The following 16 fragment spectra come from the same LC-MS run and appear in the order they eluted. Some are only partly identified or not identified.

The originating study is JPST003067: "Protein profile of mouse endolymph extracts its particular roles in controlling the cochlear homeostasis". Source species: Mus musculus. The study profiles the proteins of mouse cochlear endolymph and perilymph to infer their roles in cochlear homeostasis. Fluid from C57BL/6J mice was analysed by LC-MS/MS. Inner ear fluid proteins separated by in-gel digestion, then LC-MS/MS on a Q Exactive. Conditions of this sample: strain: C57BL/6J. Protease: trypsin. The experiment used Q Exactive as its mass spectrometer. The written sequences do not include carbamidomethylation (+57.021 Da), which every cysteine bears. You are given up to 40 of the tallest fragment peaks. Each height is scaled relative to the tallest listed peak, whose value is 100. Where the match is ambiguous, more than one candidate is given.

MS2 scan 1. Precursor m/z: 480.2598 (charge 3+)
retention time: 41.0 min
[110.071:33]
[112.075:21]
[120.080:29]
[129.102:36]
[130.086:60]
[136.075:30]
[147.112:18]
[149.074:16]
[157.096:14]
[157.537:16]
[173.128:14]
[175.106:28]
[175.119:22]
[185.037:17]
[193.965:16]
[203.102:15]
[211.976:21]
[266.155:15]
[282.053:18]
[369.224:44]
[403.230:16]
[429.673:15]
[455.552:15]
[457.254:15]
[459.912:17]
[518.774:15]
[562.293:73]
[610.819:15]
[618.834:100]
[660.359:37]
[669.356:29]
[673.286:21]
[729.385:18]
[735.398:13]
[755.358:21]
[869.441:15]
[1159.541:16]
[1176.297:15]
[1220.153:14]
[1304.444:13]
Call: no reliable match

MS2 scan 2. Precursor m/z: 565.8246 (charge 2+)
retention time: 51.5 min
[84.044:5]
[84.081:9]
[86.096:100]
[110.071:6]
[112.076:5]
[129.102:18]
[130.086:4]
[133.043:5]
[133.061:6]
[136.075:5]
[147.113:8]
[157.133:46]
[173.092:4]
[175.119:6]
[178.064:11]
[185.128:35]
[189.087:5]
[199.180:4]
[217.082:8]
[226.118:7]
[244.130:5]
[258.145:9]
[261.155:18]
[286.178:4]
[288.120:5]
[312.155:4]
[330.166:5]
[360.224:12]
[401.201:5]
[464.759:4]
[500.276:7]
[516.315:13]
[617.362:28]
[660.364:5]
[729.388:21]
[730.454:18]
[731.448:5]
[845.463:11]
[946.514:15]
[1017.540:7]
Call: LATDLTK(fo)VNK 90%
Fragment annotation: y1+ (147.113), y2+ (261.155), y3+ (360.224), y4+ (516.315), y5+ (617.362), y6+ (730.454), y7+ (845.463), y8+ (946.514), y9+ (1017.540), b2+ (185.128), b3+ (286.178), b4+ (401.201), y1-H2O+ (129.102), y1-NH3+ (130.086), y2-NH3+ (244.130), y8-H2O++ (464.759), y9-H2O++ (500.276), a2+ (157.133), AT internal (173.092), TD-CO internal (189.087), TD internal (217.082), TK(fo) internal (258.145), ATD internal (288.120), TDL-H2O internal (312.155), TDL internal (330.166), immonium K-NH3 (84.081), immonium L/I (86.096)

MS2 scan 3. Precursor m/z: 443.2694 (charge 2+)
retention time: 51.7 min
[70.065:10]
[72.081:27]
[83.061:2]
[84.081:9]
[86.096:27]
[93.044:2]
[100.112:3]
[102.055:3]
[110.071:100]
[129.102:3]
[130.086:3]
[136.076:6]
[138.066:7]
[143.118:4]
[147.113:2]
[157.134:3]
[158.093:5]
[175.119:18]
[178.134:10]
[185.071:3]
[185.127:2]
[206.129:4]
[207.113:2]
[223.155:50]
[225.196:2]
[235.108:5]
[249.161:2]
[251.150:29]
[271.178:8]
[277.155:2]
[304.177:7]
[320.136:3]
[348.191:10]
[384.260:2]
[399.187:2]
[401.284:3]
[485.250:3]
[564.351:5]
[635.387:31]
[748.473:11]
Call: ALHYILR 90%
Fragment annotation: y1+ (175.119), y3+ (401.284), y4+ (564.351), b2+ (185.127), b4+ (485.250), y1-NH3+ (158.093), y2-NH3+ (271.178), y3-NH3+ (384.260), b3-H2O+ (304.177), a2+ (157.134), LH-CO internal (223.155), YI-CO internal (249.161), LH internal (251.150), YI internal (277.155), immonium L/I (86.096), immonium H (110.071), immonium Y (136.076)

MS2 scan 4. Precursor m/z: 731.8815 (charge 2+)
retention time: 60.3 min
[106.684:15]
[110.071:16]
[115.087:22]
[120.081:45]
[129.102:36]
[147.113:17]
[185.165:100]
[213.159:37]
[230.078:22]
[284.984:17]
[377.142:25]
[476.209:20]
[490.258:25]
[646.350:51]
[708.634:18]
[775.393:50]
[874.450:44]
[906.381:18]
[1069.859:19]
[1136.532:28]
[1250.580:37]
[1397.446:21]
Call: VINDFVEK(fo)GTQGK 90%
Fragment annotation: y1+ (147.113), y5+ (490.258), y6+ (646.350), y7+ (775.393), y8+ (874.450), y11+ (1250.580), b2+ (213.159), y1-H2O+ (129.102), a2+ (185.165), ND internal (230.078), NDF internal (377.142), NDFV internal (476.209), immonium F (120.081)

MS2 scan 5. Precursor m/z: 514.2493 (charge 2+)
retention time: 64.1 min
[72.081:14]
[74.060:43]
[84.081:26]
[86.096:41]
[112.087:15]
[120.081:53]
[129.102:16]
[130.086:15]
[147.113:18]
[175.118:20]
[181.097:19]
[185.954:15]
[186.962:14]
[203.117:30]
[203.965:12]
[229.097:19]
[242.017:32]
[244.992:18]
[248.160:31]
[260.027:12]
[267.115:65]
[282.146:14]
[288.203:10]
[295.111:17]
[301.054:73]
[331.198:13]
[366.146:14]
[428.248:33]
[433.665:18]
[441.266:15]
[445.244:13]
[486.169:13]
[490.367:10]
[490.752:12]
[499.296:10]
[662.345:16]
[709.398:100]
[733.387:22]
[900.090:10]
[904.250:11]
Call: M(ox)FASFPT(-h2o)TK 80%; something else 20%
Fragment annotation: y1+ (147.113), y2+ (248.160), y3+ (331.198), y4+ (428.248), y6+ (662.345), y7+ (733.387), b2+ (295.111), b3+ (366.146), y1-H2O+ (129.102), y1-NH3+ (130.086), a2+ (267.115), PT(-h2o)T internal (282.146), immonium T (74.060), immonium K-NH3 (84.081), immonium F (120.081)

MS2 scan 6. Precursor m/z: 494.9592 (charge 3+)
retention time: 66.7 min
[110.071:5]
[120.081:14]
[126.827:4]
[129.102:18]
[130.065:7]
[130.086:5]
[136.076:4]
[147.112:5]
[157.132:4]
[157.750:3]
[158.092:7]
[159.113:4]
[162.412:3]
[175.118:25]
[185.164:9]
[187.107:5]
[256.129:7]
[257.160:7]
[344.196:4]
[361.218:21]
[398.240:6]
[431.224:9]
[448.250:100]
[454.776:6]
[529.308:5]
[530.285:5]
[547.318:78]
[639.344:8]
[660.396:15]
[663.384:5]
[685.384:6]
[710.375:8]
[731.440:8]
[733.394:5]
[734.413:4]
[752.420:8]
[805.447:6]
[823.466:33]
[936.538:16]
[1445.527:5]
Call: LD(-h2o)GVKEKALVSSVR 30%; LDGVKE(-h2o)KALVSSVR 20%; something else 50%
The site of the modification is ambiguous.
Fragment annotation, assuming the first: y1+ (175.118), y3+ (361.218), y4+ (448.250), y5+ (547.318), y6+ (660.396), y7+ (731.440), y13++ (685.384), b7+ (752.420), b8+ (823.466), b9+ (936.538), y1-NH3+ (158.092), y2-NH3+ (257.160), y3-NH3+ (344.196), y4-NH3+ (431.224), y5-H2O+ (529.308), y5-NH3+ (530.285), b7-H2O+ (734.413), b8-H2O+ (805.447), VS-CO internal (159.113), VS internal (187.107)

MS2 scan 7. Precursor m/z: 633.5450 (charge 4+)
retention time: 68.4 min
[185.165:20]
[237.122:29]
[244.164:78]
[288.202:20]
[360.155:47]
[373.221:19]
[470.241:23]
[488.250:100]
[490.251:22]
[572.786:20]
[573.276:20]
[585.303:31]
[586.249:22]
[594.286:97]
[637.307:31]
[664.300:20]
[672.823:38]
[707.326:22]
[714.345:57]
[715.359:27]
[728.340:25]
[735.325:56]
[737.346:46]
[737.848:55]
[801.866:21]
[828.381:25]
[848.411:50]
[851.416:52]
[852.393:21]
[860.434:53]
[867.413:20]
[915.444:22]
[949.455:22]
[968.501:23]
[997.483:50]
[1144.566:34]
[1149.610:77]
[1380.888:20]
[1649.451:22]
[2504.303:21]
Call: KPFDPENTEEAEFHVDES(-h2o)TTVK 30%; KPFDPENTEEAEFHVDEST(-h2o)TVK 15%; KPFDPENTEEAEFHVDESTT(-h2o)VK 15%; KPFDPENTEEAEFHVDE(-h2o)STTVK 15%; something else 25%
The site of the modification is ambiguous.
Fragment annotation, assuming the first: y8+ (860.434), y9+ (997.483), y10+ (1144.566), y10++ (572.786), y11++ (637.307), y12++ (672.823), y13++ (737.346), y14++ (801.866), y15++ (852.393), b3+ (373.221), b4+ (488.250), b5+ (585.303), b6+ (714.345), b7+ (828.381), y9-H2O++ (490.251), y13-H2O++ (728.340), b4-H2O+ (470.241), PFD internal (360.155), PFDPE internal (586.249), y13++ 13C (737.848)

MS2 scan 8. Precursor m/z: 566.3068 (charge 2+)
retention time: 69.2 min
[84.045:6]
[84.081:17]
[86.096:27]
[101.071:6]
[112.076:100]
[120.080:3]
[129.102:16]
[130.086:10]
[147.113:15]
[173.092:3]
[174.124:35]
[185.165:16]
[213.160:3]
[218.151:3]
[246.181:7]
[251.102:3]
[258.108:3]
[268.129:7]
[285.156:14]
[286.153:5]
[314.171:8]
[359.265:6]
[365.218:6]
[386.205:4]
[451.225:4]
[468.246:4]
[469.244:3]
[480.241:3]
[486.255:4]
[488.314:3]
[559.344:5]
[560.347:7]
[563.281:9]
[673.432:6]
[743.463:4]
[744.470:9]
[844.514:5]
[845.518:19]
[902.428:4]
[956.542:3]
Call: LVQEVT(-h2o)DFAK 75%; LVQE(-h2o)VTDFAK 5%; LVQEVTD(-h2o)FAK 5%
The site of the modification is ambiguous.
Fragment annotation, assuming the first: y1+ (147.113), y2+ (218.151), y3+ (365.218), y4+ (480.241), y5+ (563.281), b2+ (213.160), y1-H2O+ (129.102), y1-NH3+ (130.086), y8-NH3+ (902.428), y8-H2O++ (451.225), a2+ (185.165), immonium E-H2O (84.045), immonium K-NH3 (84.081), immonium L/I (86.096), immonium Q (101.071), immonium F (120.080)

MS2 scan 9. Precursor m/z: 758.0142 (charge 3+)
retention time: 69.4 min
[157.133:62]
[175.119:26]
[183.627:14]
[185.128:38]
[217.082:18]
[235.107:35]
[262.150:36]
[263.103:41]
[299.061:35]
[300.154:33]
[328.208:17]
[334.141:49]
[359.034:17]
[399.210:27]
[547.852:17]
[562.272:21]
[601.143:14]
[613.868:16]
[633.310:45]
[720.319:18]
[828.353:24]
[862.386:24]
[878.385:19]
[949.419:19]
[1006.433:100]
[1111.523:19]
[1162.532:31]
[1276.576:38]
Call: ALDFAVSEYNK(fo)GSNDAYHSR 90%
Fragment annotation: y1+ (175.119), y2+ (262.150), y3+ (399.210), y4+ (562.272), y5+ (633.310), y7+ (862.386), y8+ (949.419), y9+ (1006.433), y10+ (1162.532), y11+ (1276.576), y12++ (720.319), y14++ (828.353), b2+ (185.128), b3+ (300.154), a2+ (157.133), SE internal (217.082), AY internal (235.107), DF internal (263.103), DFA internal (334.141)

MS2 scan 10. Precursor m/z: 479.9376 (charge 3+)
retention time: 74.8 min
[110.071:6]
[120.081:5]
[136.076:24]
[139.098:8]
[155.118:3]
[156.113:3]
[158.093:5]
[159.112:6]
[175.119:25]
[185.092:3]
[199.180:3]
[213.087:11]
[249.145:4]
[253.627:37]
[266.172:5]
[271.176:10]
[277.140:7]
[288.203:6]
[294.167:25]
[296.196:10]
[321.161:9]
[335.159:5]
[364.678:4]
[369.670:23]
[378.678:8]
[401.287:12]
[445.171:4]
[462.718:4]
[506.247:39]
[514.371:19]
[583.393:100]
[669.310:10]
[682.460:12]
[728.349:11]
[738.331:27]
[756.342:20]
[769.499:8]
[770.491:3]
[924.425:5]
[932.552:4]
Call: RHPDYSVS(-h2o)LLLR 90%
Fragment annotation: y1+ (175.119), y2+ (288.203), y3+ (401.287), y4+ (514.371), y5+ (583.393), y6+ (682.460), y7+ (769.499), y8+ (932.552), b2+ (294.167), b4+ (506.247), b4++ (253.627), b5+ (669.310), b5++ (335.159), b6+ (756.342), b6++ (378.678), b8+ (924.425), b8++ (462.718), y1-NH3+ (158.093), y2-NH3+ (271.176), b2-NH3+ (277.140), b6-H2O+ (738.331), b6-H2O++ (369.670), a2+ (266.172), a6+ (728.349), PD-CO internal (185.092), PD internal (213.087), S(-h2o)LL internal (296.196), immonium H (110.071), immonium Y (136.076)

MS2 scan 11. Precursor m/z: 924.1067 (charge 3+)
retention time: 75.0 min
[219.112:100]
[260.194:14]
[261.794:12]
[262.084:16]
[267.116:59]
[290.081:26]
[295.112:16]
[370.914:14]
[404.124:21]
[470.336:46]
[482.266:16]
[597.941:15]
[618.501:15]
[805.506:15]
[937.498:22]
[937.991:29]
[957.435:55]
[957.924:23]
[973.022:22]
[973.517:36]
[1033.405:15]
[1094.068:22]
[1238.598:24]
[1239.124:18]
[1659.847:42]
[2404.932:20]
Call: YMCENQATIS(-h2o)SKLQTCCDKPLLK 15%; YMCENQATISS(-h2o)KLQTCCDKPLLK 15%; YMCENQATISSKLQT(-h2o)CCDKPLLK 5%; something else 65%
The site of the modification is ambiguous.
Fragment annotation, assuming the first: y2+ (260.194), y4+ (470.336), y14+ (1659.847), y16++ (937.498), y17++ (973.022), y19++ (1094.068), y21++ (1238.598), b2+ (295.112), a2+ (267.116), CEN internal (404.124), y16++ 13C (937.991), y17++ 13C (973.517)

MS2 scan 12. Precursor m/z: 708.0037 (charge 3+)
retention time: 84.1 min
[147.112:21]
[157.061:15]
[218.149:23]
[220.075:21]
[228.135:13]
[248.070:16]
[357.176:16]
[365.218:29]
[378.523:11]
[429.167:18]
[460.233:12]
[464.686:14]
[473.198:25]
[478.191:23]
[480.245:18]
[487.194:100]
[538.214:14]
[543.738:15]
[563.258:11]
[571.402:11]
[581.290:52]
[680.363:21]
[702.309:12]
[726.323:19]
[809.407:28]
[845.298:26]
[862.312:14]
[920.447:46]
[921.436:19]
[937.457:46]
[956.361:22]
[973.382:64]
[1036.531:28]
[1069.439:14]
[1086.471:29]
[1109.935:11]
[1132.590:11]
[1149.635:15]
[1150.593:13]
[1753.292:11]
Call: CSYDE(-h2o)HAKLVQEVTDFAK 55%; CSYD(-h2o)EHAKLVQEVTDFAK 25%; something else 20%
The site of the modification is ambiguous.
Fragment annotation, assuming the first: y1+ (147.112), y2+ (218.149), y3+ (365.218), y4+ (480.245), y5+ (581.290), y6+ (680.363), y7+ (809.407), y8+ (937.457), y9+ (1036.531), b2+ (248.070), b7+ (845.298), b8+ (973.382), b8++ (487.194), b9+ (1086.471), b9++ (543.738), y8-NH3+ (920.447), y8-H2O++ (460.233), y10-NH3+ (1132.590), b8-NH3+ (956.361), b8-H2O++ (478.191), b9-NH3+ (1069.439), a2+ (220.075), VQ internal (228.135), VQE internal (357.176)

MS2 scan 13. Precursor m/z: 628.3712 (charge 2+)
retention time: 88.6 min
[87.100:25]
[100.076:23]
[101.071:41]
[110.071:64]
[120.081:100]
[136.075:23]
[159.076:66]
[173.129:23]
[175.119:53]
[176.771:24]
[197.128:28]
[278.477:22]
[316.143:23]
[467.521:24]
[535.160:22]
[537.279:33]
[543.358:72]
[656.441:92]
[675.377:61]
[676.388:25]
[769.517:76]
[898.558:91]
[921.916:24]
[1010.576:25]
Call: TGAQELLK(fo)VLR 85%; something else 15%
Fragment annotation: y1+ (175.119), y4+ (543.358), y5+ (656.441), y6+ (769.517), y7+ (898.558), b2+ (159.076), immonium Q (101.071)

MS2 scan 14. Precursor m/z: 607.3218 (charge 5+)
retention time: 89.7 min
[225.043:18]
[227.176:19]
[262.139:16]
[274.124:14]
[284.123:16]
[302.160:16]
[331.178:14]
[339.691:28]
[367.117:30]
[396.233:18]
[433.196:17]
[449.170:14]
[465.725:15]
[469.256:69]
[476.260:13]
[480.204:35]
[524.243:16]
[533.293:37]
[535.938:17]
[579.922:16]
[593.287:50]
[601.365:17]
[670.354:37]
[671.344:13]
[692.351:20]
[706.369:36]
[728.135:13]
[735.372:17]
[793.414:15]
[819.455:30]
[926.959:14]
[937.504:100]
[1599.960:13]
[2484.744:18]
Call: LLS(-h2o)HCLLVTLASHHPADFTPAVHASLDK 40%; something else 60%
Fragment annotation: y2+ (262.139), y5+ (533.293), y6+ (670.354), y9+ (937.504), y9++ (469.256), y15+++ (535.938), b2+ (227.176), b5+ (593.287), b6+ (706.369), b7+ (819.455), CL internal (274.124), PAD internal (284.123), S(-h2o)HC internal (367.117), ASHH internal (433.196), PAVHA internal (476.260), LS(-h2o)HC internal (480.204)

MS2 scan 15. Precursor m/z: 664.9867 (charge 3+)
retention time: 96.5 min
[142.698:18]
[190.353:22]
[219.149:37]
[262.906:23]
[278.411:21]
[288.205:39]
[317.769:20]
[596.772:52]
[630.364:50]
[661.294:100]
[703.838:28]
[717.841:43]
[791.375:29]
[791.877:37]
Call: RPQTVEGDHGDEIFFVF 75%; something else 25%
Fragment annotation: b11++ (596.772), b12++ (661.294), b13++ (717.841), b14++ (791.375), b14++ 13C (791.877)

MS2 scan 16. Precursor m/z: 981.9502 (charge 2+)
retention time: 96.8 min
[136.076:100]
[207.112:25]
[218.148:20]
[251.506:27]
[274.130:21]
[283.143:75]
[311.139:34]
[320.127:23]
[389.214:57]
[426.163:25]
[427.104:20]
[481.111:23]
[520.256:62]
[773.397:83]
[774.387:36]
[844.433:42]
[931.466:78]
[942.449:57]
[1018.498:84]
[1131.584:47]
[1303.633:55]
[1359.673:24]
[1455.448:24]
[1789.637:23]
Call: YFDSFGDLSSAS(-h2o)AIMGNAK 85%; something else 15%
Fragment annotation: y2+ (218.148), y4+ (389.214), y5+ (520.256), y8+ (773.397), y9+ (844.433), y10+ (931.466), y11+ (1018.498), y12+ (1131.584), y14+ (1303.633), b2+ (311.139), b3+ (426.163), a2+ (283.143), immonium Y (136.076)